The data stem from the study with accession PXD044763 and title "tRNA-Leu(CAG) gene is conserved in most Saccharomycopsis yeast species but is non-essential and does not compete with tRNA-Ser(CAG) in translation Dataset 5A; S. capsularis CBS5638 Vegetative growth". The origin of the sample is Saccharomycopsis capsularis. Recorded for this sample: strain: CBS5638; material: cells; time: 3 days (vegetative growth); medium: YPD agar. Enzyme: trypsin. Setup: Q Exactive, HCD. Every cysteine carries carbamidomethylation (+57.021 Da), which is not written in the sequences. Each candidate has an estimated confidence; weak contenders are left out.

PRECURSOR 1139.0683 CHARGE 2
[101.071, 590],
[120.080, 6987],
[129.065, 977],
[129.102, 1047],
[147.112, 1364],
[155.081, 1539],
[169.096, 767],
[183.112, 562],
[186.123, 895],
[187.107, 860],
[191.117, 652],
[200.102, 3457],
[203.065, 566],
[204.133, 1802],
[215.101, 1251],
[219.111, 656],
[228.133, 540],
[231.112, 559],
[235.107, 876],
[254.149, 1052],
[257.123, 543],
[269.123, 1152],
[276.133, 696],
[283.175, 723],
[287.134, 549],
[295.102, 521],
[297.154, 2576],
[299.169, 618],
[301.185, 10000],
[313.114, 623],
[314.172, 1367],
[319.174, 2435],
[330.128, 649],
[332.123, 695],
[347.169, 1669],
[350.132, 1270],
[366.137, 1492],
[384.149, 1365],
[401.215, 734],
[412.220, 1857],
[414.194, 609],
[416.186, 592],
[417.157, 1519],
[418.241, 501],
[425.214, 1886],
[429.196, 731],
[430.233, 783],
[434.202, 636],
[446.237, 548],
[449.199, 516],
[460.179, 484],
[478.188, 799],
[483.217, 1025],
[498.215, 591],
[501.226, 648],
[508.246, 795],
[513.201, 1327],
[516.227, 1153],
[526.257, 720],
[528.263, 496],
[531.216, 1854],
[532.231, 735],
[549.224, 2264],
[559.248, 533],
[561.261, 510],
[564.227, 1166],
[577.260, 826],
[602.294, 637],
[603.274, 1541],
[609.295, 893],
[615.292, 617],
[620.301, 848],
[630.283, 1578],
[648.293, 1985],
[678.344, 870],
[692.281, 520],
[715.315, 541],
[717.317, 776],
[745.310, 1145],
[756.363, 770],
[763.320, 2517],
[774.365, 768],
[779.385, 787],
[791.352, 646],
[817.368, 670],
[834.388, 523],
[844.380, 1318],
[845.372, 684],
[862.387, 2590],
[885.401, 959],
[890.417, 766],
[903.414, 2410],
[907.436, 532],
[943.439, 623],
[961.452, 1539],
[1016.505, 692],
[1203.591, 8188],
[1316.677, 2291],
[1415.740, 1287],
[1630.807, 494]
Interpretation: unidentified